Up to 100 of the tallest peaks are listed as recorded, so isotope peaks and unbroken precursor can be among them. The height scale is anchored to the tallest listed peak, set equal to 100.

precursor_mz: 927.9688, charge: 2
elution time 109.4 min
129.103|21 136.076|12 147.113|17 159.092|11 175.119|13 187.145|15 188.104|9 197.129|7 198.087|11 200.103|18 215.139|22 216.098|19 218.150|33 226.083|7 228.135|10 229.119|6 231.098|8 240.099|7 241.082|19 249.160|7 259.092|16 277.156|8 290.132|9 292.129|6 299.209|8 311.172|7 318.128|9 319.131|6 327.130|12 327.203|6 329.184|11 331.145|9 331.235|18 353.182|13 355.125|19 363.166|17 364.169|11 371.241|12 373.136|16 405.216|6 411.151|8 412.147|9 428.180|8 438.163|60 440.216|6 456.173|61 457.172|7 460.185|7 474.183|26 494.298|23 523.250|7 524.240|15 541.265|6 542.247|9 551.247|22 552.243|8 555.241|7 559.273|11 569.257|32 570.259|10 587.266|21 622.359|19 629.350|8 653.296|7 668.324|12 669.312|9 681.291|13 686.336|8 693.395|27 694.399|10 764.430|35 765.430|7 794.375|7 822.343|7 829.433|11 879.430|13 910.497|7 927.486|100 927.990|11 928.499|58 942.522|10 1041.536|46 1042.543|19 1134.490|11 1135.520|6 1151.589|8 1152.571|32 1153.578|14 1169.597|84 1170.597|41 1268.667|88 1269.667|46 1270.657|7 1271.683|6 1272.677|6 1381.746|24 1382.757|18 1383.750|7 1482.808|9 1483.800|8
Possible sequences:
1. EENTLVQNYAAQYIAK (99%)
Elemental formula: C82H127N21O28; Theoretical neutral mass: 1853.9159 Da; Error: +3.8 ppm; Share of listed intensity explained: 64%; Backbone bonds with an ion: 13 of 15; Order not shown by the fragments: N8-Y9
Ions assigned:
y11: 1268.667
y10: 1169.597
b4-H2O: 456.173
y11 isotope: 1269.667
y9: 1041.536
y10 isotope: 1170.597
y7: 764.430
y2: 218.150
y10-NH3: 1152.571
b5-H2O: 569.257
y6: 693.395
b4: 474.183
y12: 1381.746
y4: 494.298
int. TL: 215.139
b5: 587.266
y1-H2O: 129.103
int. NT: 216.098
y9 isotope: 1042.543
b2-H2O: 241.082
b3-H2O: 355.125
y5: 622.359
y12 isotope: 1382.757
int. AQ: 200.103
y3: 331.235
int. AQY: 363.166
y1: 147.113
b3: 373.136
b2: 259.092
int. TL-CO: 187.145
y10-NH3 isotope: 1153.578
b6-H2O: 668.324
imm(Y): 136.076
int. NTL: 329.184
int. NT-H2O: 198.087
a5: 559.273
y6 isotope: 694.399
b5-H2O isotope: 570.259
b6-NH3: 669.312
int. NT-CO: 188.104
y13: 1482.808
int. YI: 277.156
b6: 686.336
y13 isotope: 1483.800
a2: 231.098
y7 isotope: 765.430
int. NTL-H2O: 311.172
int. TL-H2O: 197.129
y12 2nd isotope: 1383.750
int. YI-CO: 249.160
int. QY: 292.129
int. QYI: 405.216
Likely interfering peptide: IGGVQQDTILAEGLHFR, 2+, precursor 927.51. Ions: y1 175.119, b3 228.135, b4 327.203, y5 629.350, y7 829.433, y8 942.522, y11 1271.683

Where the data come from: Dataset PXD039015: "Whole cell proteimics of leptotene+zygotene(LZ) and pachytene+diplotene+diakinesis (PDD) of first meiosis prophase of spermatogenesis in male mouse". Organism(s): Mus musculus. The peptides result from digestion with trypsin. The measurements used Q Exactive Plus as the mass spectrometer and HCD for fragmentation.